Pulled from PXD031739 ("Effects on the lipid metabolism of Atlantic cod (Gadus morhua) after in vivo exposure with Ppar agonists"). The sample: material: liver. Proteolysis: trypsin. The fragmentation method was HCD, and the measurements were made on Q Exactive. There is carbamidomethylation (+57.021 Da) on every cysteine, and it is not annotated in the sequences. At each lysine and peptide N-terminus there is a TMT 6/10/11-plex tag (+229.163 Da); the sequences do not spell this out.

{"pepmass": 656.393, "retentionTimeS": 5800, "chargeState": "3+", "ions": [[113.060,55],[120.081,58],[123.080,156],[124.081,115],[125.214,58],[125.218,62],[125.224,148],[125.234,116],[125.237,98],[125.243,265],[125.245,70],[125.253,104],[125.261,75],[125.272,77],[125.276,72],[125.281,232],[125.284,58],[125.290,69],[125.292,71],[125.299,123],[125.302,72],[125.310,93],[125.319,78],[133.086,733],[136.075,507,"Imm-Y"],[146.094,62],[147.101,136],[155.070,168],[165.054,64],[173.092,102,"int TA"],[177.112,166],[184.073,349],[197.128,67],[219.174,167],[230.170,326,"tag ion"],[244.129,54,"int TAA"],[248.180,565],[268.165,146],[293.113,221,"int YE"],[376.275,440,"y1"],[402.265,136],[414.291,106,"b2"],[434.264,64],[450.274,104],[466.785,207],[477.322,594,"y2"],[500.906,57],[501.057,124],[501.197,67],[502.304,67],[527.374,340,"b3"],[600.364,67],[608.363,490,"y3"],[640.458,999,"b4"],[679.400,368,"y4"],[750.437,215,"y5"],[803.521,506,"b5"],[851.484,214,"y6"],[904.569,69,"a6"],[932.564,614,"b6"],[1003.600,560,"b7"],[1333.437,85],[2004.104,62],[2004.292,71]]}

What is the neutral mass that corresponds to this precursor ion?
Using (m/z − 1.00728) × 3, the mass is 1966.157 Da.

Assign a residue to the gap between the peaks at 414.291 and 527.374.
That is a gap of 113.083, so it matches leucine or isoleucine (L/I) (residue mass 113.084).

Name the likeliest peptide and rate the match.
LALLYEAITAAMTK
Assignment confidence: firm